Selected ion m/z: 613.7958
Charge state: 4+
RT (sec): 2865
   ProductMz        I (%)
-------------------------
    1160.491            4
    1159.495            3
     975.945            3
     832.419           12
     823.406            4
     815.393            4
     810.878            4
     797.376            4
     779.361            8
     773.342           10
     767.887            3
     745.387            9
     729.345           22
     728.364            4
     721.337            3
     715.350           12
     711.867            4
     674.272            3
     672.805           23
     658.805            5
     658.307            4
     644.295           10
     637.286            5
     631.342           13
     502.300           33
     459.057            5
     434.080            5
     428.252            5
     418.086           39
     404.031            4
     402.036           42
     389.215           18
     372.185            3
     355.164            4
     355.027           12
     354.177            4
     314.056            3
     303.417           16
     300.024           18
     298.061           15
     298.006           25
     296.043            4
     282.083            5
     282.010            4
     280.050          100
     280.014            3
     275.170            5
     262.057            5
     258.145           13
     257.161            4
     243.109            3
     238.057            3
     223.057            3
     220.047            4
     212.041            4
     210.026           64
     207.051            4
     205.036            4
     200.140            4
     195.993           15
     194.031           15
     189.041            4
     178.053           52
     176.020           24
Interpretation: VAKEDDDEQSRALYSNELNQK [confident]
Theoretical neutral mass: 2451.1514 Da
Matched intensity: 26%
Cleavages seen: 13 of 20
Protein match: M-phase phosphoprotein 6 (Dvir\GJ16137, B4MDN7)
Residues: 26-46
Taxon: Drosophila virilis
Stretches of unproven order: V1-E4, E8-Q9, S10-R11, Q20-K21
Ions assigned: 257.161 y2-H2O, 258.145 y2-NH3, 275.170 y2, 372.185 y3-NH3, 389.215 y3, 428.252 b4, 502.300 y4, 631.342 y5, 637.286 b11 2+, 658.307 b6, 672.805 b12 2+, 711.867 y12 2+, 728.364 y6-NH3, 729.345 b13 2+, 745.387 y6, 773.342 b7, 810.878 b14 2+, 815.393 y7-NH3, 832.419 y7, 975.945 b17 2+

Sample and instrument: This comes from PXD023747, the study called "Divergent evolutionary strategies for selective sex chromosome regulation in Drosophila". Taxonomy: Drosophila virilis. FLAG pull-down; on-bead trypsin digestion, reduction, alkylation, desalting; Ultimate 3000 nanoLC, 15 cm ReproSil C18-AQ column, 50-min acetonitrile gradient; Q Exactive HF, data-dependent top-10 acquisition, label-free. Sample conditions: treatment: FLAG-only control pull-down; extract: anti-FLAG affinity purification, on-bead tryptic digest. Proteins were subjected to digestion with trypsin. Fragmentation was carried out by HCD, with Q Exactive HF as the instrument.